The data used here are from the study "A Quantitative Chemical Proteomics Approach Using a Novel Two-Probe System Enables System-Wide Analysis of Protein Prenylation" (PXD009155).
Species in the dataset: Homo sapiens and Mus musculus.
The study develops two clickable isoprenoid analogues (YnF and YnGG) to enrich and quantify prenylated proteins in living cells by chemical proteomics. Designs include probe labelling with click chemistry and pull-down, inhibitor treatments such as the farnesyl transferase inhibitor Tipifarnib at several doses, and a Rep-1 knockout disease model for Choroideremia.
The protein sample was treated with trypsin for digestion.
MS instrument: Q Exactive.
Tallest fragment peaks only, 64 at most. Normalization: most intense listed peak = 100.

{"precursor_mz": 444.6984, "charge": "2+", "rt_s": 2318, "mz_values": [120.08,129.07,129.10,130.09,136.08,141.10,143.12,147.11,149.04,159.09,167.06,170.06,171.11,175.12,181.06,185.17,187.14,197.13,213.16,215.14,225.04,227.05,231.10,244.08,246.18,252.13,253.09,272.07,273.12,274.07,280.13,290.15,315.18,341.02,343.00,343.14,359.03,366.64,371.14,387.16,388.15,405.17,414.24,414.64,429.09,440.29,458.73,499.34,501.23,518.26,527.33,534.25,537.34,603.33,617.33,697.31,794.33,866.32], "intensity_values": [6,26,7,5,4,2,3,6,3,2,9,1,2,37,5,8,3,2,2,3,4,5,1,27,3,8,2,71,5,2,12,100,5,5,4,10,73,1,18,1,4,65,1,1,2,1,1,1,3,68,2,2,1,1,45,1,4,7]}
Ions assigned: 175.12 (y1), 290.15 (y2), 405.17 (y3), 518.26 (y4), 617.33 (y5), 272.07 (b2), 371.14 (b3), 273.12 (y2-NH3), 387.16 (y3-H2O), 388.15 (y3-NH3), 501.23 (y4-NH3), 244.08 (a2), 343.14 (a3), 185.17 (int(VI-CO)), 213.16 (int(VI))
Possible identities:
* [Gln->pyro-Glu]-QC[Carbamidomethyl]VIDDR (prob. 99%)
PTMs: cyclisation to pyroglutamate on the N-terminus and carbamidomethylation on C2; Precursor error: +1.7 ppm; Bond coverage: 5 of 6; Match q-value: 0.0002; Protein match: Ras-related protein R-Ras2 (RRAS2, P62070); Residues: 54-60; Order not fixed by the main ion series: Q1-C2